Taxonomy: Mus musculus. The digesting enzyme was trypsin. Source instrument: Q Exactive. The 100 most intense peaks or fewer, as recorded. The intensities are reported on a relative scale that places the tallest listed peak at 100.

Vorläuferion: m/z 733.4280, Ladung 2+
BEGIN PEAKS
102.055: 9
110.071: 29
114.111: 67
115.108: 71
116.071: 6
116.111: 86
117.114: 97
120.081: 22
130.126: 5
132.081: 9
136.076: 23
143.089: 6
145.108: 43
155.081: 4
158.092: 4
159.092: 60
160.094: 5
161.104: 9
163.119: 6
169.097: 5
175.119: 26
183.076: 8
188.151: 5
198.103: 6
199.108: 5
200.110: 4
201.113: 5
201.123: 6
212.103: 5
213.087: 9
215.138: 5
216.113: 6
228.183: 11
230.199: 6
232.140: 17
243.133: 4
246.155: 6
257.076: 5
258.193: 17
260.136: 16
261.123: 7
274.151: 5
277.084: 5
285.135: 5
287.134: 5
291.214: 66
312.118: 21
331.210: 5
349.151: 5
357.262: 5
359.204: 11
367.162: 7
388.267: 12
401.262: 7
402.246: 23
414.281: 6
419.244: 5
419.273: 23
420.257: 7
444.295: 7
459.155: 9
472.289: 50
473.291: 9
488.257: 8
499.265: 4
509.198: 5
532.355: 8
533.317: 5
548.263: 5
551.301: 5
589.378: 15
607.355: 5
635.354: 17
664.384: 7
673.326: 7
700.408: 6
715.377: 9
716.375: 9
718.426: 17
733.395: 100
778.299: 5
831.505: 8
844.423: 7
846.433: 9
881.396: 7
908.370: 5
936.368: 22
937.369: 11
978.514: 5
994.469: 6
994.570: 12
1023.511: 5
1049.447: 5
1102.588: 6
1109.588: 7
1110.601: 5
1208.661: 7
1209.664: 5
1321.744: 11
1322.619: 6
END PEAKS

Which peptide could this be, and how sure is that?
  (+144.10)-LVDYLEGIQK(+144.10)	almost certain

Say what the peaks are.
imm. E = 102.055; reporter ion = 114.111; reporter ion = 115.108; reporter ion = 116.111; reporter ion = 117.114; imm. Y = 136.076; tag ion = 145.108; a1+ = 230.199; b1+ = 258.193; y1+ = 291.214; b2+ = 357.262; y2-H2O+ = 401.262; y2-NH3+ = 402.246; y2+ = 419.273; a3+ = 444.295; b3+ = 472.289; b3+ M+1 = 473.291; y3+ = 532.355; y4+ = 589.378; a4+ = 607.355; b4+ = 635.354; y5-H2O+ = 700.408; y5+ = 718.426; y6+ = 831.505; y7+ = 994.570; y8+ = 1109.588; y8+ M+1 = 1110.601; y9+ = 1208.661; y9+ M+1 = 1209.664